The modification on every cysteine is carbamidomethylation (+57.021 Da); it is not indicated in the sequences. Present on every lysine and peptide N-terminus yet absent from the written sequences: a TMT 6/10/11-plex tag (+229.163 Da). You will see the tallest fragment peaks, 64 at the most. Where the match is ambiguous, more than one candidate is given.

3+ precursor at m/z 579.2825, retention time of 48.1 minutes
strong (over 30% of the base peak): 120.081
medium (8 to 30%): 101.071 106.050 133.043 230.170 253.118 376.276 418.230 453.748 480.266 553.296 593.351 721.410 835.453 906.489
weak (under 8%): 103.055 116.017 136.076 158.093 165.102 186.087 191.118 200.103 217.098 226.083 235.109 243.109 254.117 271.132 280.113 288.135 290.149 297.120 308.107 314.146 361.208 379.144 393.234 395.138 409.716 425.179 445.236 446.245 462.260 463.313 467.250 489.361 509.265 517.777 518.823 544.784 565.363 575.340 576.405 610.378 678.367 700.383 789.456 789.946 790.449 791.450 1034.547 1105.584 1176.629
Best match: YSIQNAQAAFCFS, probability 99%
Mods: only the fixed ones
Precursor error: +1.0 ppm
Bonds covered: 11 of 12
Source protein: Somatotropin (Gh1, P01244)
Precursor neutral mass: 1734.826 Da
Cleavage: one end was not made by the enzyme
Stretches of unproven order: F10-C11
Fragment matches: imm(Q) at 101.071 | y1 at 106.050 | imm(F) at 120.081 | imm(C(cam)) at 133.043 | imm(Y) at 136.076 | int NA-CO at 158.093 | int NA at 186.087 | int AQ at 200.103 | intact tag at 230.170 | y2-H2O at 235.109 | int QN at 243.109 | y2 at 253.118 | int FC-CO at 280.113 | int AAF at 290.149 | int FC at 308.107 | int QNA at 314.146 | int AFC at 379.144 | b1 at 393.234 | y3-H2O at 395.138 | b2-H2O at 462.260 | b2 at 480.266 | b3-H2O at 575.340 | b3 at 593.351 | b4 at 721.410 | b5 at 835.453 | b6 at 906.489 | b7 at 1034.547 | b8 at 1105.584 | b9 at 1176.629

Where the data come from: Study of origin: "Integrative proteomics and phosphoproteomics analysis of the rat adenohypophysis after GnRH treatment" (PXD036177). Sample organism: Rattus norvegicus. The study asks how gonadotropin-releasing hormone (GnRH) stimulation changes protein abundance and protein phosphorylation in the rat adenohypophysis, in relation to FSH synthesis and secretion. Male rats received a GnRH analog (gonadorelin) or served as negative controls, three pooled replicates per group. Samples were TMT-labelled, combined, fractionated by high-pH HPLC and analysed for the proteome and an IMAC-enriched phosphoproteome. Sample conditions: material: adenohypophysis; multiplexed conditions: negative control and GnRH (gonadorelin) treated. Digested with trypsin. MS instrument: Q Exactive HF | fragmentation: HCD.